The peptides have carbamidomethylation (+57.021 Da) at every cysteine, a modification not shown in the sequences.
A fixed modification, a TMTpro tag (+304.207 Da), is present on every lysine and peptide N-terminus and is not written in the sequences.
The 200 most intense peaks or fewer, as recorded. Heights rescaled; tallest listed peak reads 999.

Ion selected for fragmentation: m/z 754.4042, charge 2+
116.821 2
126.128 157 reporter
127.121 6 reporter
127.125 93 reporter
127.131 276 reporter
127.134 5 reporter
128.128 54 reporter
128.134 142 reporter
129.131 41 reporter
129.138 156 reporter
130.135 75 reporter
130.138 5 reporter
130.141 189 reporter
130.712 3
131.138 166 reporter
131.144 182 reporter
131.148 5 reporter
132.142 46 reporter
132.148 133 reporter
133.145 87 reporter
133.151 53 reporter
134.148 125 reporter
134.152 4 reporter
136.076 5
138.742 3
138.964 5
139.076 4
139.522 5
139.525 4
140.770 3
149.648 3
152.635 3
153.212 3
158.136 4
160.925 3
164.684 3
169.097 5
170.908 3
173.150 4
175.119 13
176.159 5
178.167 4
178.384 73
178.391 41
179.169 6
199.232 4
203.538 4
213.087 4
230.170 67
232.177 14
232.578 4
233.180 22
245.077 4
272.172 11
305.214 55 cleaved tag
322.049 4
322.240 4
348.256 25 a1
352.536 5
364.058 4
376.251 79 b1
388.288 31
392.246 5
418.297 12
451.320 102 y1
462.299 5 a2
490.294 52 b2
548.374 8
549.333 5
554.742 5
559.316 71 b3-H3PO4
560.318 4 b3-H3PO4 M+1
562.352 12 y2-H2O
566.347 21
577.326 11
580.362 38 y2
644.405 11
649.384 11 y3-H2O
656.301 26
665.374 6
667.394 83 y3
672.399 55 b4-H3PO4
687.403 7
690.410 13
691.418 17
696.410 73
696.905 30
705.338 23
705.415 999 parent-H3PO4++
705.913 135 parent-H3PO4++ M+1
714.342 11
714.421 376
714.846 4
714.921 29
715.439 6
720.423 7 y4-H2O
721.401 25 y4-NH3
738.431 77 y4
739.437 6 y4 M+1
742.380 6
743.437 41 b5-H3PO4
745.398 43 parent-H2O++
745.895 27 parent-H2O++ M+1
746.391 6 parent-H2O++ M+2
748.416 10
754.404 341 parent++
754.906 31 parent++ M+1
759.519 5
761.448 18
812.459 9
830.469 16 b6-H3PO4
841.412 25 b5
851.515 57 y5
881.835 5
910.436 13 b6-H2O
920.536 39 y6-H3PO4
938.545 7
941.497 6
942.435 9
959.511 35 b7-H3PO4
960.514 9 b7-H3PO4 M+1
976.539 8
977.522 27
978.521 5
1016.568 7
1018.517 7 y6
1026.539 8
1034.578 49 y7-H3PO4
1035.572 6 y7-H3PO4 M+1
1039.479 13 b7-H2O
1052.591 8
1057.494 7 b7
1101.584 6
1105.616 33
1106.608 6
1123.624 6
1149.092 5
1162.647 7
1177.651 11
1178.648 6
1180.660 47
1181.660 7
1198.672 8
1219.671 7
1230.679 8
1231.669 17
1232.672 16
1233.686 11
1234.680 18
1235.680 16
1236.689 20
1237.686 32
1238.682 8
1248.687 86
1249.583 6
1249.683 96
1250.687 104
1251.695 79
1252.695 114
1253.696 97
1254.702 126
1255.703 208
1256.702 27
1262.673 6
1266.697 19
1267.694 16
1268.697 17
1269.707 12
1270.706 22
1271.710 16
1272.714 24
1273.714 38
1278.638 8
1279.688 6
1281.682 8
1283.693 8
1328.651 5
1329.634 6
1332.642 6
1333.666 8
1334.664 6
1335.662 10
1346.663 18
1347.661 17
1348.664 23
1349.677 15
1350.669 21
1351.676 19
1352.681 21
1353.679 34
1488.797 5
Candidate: ANS[Phospho]LASEK
Chance of being right: 99%
Other possibilities: none
Mods: phosphorylation on S3 | Precursor mass error: -0.1 ppm | Share of listed intensity explained: 62% | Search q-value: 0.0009 | Source protein: TBC1 domain family member 4 (Tbc1d4, Q8BYJ6) | Protein positions: 602-609 | Protein's organism: Mus musculus | Observed mass: 1506.794 Da | Residues the ladder does not order: none

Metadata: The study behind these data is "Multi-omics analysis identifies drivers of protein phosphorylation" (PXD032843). Organism of origin: Mus musculus. Protease: trypsin. Fragmentation was carried out by HCD.